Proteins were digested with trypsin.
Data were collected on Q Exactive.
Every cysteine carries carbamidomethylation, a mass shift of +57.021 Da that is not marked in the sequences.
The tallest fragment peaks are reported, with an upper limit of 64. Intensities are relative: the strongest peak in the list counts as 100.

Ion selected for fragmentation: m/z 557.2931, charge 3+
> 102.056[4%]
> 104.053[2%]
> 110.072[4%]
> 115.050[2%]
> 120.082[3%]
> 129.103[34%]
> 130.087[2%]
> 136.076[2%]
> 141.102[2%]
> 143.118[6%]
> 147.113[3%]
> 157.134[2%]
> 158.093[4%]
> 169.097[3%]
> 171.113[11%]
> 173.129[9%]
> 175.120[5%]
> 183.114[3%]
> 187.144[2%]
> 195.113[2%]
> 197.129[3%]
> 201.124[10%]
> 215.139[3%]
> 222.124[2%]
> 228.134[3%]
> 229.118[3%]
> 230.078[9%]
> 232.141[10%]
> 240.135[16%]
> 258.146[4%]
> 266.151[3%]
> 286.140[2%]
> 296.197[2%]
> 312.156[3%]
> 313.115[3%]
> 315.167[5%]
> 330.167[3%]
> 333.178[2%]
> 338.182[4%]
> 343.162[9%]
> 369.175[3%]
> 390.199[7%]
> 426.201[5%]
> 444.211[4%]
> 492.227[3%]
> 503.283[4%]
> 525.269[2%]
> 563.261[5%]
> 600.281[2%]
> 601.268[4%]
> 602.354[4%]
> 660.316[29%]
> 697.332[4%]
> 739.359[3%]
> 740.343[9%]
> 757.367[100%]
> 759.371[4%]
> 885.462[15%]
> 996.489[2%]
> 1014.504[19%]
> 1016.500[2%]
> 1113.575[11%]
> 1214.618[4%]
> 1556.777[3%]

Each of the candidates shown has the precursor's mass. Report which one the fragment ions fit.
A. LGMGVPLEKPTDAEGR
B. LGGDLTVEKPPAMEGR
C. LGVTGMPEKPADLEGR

B. Matched b and y ions stand at 4 for A, 14 for B and 6 for C.

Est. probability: 99%
Labelled peaks: 102.056 E immonium, 104.053 M immonium, 115.050 int GG, 141.102 int PA-CO, 143.118 a2, 158.093 y1-NH3, 169.097 int PA, 171.113 b2, 173.129 int TV-CO, 175.120 y1, 183.114 int TV-H2O, 187.144 int LT-CO, 195.113 int PP, 197.129 int LT-H2O, 201.124 int TV, 215.139 int LT, 228.134 b3, 229.118 int DL, 230.078 int GGD, 232.141 y2, 240.135 int EK-H2O, 258.146 int EK, 266.151 int PPA, 286.140 int GDL, 312.156 int DLT-H2O, 315.167 a4, 330.167 int DLT, 343.162 b4, 492.227 y4, 563.261 y5, 660.316 y6, 739.359 y7-H2O, 740.343 y7-NH3, 757.367 y7, 885.462 y8, 996.489 y9-H2O, 1014.504 y9, 1113.575 y10, 1214.618 y11, 1556.777 y15